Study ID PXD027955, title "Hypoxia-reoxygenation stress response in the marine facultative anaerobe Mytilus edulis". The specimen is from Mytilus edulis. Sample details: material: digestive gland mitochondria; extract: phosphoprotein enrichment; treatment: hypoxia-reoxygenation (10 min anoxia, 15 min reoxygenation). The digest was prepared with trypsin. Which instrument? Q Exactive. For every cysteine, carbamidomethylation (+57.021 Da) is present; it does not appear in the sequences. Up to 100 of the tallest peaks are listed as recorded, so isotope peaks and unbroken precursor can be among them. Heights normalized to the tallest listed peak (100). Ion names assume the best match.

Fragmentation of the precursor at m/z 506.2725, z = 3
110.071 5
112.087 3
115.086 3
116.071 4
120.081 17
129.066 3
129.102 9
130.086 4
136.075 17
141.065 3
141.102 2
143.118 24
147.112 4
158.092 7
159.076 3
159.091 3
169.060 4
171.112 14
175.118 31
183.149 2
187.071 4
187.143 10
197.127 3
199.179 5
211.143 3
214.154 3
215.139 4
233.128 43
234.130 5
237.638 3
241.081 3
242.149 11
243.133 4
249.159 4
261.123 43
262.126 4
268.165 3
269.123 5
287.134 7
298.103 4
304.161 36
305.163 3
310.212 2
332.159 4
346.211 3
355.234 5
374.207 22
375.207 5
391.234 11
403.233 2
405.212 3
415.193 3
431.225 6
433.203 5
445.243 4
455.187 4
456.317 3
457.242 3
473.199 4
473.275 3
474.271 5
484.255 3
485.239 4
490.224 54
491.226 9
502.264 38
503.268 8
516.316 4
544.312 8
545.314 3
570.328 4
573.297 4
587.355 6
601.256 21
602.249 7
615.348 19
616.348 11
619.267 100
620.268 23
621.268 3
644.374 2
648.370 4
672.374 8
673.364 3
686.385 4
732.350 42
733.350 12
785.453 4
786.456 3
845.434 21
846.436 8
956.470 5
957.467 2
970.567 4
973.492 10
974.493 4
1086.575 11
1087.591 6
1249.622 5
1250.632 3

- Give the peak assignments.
  175.118 = y1, 304.161 = y2, 433.203 = y3, 490.224 = y4, 619.267 = y5, 732.350 = y6, 845.434 = y7, 973.492 = y8, 1086.575 = y9, 171.112 = b2, 268.165 = b3, 431.225 = b4, 544.312 = b5, 672.374 = b6, 785.453 = b7, 158.092 = y1-17, 287.134 = y2-17, 415.193 = y3-18, 473.199 = y4-17, 601.256 = y5-18, 956.470 = y8-17, 143.118 = a2, 403.233 = a4, 516.316 = a5, 644.374 = a6, 159.076 = internal-EG-28, 169.060 = internal-EG-18, 187.071 = internal-EG, 214.154 = internal-LQ-28, 215.139 = internal-IE-28, 233.128 = internal-PY-28, 242.149 = internal-LQ, 243.133 = internal-IE, 261.123 = internal-PY, 332.159 = internal-APY, 355.234 = internal-LQL, 374.207 = internal-PYL, 405.212 = internal-YLQ, 445.243 = internal-APYL, 502.264 = internal-PYLQ, 615.348 = internal-PYLQL, 112.087 = imm R-17, 136.075 = imm Y, 234.130 = internal-PY-28 isotope, 262.126 = internal-PY isotope, 305.163 = y2 isotope, 375.207 = internal-PYL isotope, 491.226 = y4 isotope, 503.268 = internal-PYLQ isotope, 545.314 = b5 isotope, 616.348 = internal-PYLQL isotope, 620.268 = y5 isotope, 621.268 = y5 2nd isotope, 733.350 = y6 isotope, 786.456 = b7 isotope, 846.436 = y7 isotope, 957.467 = y8-17 isotope, 974.493 = y8 isotope

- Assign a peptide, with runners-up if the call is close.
  1. VAPYLQLIEGEER, probability 0.99